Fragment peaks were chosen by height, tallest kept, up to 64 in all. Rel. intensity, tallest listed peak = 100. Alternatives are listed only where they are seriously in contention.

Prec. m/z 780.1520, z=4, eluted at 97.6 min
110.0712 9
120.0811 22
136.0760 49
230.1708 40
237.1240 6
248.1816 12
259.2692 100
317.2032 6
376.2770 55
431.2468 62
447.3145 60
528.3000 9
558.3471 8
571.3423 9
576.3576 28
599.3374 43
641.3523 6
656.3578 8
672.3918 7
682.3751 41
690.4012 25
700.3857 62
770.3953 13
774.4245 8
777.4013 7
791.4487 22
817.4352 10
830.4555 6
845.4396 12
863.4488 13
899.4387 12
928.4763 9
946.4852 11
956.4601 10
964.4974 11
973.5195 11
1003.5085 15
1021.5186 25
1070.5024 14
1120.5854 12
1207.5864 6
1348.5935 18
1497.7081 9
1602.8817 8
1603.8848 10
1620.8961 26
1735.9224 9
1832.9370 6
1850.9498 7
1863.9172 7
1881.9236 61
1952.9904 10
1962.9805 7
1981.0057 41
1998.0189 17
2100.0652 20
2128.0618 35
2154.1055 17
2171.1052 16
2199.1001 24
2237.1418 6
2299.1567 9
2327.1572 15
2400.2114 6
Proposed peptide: (+229.16)-SNPATYTGVFDDIRDVFAQTNEAK(+229.16)
Confidence: 99%
Modified residues: a TMT 6/10/11-plex tag on the N-terminus and a TMT 6/10/11-plex tag on K24
Mass error: -1.0 ppm
Matched intensity: 81%
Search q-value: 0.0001
From protein: UvrABC system protein A (uvrA, O34863)
Measured neutral mass: 3116.579 Da
Fragment ions:
- imm(F), 120.0811
- imm(Y), 136.0760
- whole tag, 230.1708
- b1, 317.2032
- y1, 376.2770
- b2, 431.2468
- y2, 447.3145
- b3, 528.3000
- y3-H2O, 558.3471
- a4, 571.3423
- y3, 576.3576
- b4, 599.3374
- y4-H2O, 672.3918
- b5-H2O, 682.3751
- y4, 690.4012
- b5, 700.3857
- y5-NH3, 774.4245
- y5, 791.4487
- b6-H2O, 845.4396
- b6, 863.4488
- b7-H2O, 946.4852
- b7, 964.4974
- y7-NH3, 973.5195
- b8-H2O, 1003.5085
- b8, 1021.5186
- b9, 1120.5854
- b12, 1497.7081
- y12-H2O, 1602.8817
- y12-H2O M+1, 1603.8848
- y12, 1620.8961
- y13, 1735.9224
- y14-H2O, 1832.9370
- y14, 1850.9498
- b15-H2O, 1863.9172
- b15, 1881.9236
- a16, 1952.9904
- b16-H2O, 1962.9805
- b16, 1981.0057
- y15, 1998.0189
- a17, 2100.0652
- b17, 2128.0618
- y17, 2154.1055
- a18, 2171.1052
- b18, 2199.1001
- y18-H2O, 2237.1418
- a19, 2299.1567
- b19, 2327.1572
- y19-H2O, 2400.2114

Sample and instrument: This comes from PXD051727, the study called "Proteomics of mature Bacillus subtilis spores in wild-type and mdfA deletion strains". organism=Bacillus subtilis PY79. Experimental condition: strain: PY79; material: mature spores; extract: high pH reversed-phase peptide fraction; fraction: 4. enzyme=trypsin. Spectra were acquired on Orbitrap Fusion.